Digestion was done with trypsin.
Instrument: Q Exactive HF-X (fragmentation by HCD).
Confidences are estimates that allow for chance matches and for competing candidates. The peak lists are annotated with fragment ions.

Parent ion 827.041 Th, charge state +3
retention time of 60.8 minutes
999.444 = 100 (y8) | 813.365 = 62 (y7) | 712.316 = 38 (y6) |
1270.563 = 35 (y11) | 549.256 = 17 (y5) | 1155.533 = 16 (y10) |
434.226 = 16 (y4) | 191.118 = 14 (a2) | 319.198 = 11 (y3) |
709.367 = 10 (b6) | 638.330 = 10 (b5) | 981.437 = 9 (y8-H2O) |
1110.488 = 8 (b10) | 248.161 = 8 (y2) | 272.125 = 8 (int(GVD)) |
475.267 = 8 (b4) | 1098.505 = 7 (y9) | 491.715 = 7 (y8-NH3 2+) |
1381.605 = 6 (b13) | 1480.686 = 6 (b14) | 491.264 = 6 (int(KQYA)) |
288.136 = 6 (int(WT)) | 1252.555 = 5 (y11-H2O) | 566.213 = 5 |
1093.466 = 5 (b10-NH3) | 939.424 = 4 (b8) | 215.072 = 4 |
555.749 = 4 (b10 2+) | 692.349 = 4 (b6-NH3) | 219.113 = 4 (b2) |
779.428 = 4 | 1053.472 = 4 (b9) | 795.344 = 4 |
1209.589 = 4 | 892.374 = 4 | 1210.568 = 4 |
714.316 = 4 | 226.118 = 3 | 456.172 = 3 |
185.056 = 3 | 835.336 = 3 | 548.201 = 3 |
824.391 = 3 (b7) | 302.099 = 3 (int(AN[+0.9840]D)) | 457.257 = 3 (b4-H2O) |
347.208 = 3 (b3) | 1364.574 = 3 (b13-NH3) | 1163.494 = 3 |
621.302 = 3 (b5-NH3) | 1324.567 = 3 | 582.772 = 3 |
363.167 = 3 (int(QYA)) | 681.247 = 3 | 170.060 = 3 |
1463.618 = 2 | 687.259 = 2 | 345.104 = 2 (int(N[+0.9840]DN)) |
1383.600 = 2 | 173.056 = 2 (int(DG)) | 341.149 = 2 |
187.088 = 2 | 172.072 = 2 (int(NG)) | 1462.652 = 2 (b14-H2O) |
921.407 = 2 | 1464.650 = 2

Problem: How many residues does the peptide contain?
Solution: Number of residues: 22.

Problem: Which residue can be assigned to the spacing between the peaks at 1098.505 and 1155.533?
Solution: The gap comes to 57.028. The residue that fits is glycine (G), residue mass 57.021.

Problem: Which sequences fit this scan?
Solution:
1. AFKQYAN[+0.9840]DNGVDGVWTYDDATK - 98%

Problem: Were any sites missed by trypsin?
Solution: Number missed: 1, directly after K3.

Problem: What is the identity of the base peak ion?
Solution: Peak m/z 999.444 -> y8: the last 8 residues (WTYDDATK), charge 1+.

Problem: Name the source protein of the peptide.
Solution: Immunoglobulin G-binding protein G (spg, P06654, Streptococcus sp.), residues 325 to 346.